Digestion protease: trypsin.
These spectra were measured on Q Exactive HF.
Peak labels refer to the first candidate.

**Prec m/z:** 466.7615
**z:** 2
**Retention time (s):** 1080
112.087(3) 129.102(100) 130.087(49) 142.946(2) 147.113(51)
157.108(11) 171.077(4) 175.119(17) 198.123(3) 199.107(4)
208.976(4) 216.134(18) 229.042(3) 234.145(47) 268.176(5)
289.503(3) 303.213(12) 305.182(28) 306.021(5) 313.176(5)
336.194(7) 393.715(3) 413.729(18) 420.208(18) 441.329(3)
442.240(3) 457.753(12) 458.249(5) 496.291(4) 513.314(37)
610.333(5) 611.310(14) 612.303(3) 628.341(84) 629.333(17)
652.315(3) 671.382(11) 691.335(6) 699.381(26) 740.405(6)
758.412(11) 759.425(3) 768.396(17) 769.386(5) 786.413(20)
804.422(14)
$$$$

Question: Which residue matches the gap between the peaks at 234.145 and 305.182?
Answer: They sit 71.037 apart, and that matches alanine (A) (residue mass 71.037).

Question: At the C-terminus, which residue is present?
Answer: Lysine, written K.

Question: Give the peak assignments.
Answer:
  147.113 y1
  234.145 y2
  305.182 y3
  420.208 y4
  513.314 b4
  628.341 b5
  699.381 b6
  786.413 b7
  129.102 y1-H2O
  130.087 y1-NH3
  216.134 y2-H2O
  268.176 b2-NH3
  496.291 b4-NH3
  610.333 b5-H2O
  611.310 b5-NH3
  768.396 b7-H2O
  769.386 b7-NH3
  671.382 a6
  758.412 a7
  457.753 prec-H2O^2
  458.249 prec-NH3^2
  112.087 imm R-NH3

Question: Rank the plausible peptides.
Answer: RKLDDASK
Reliability: 99%

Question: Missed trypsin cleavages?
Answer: No cut occurred after R1 and K2, so the count is 2.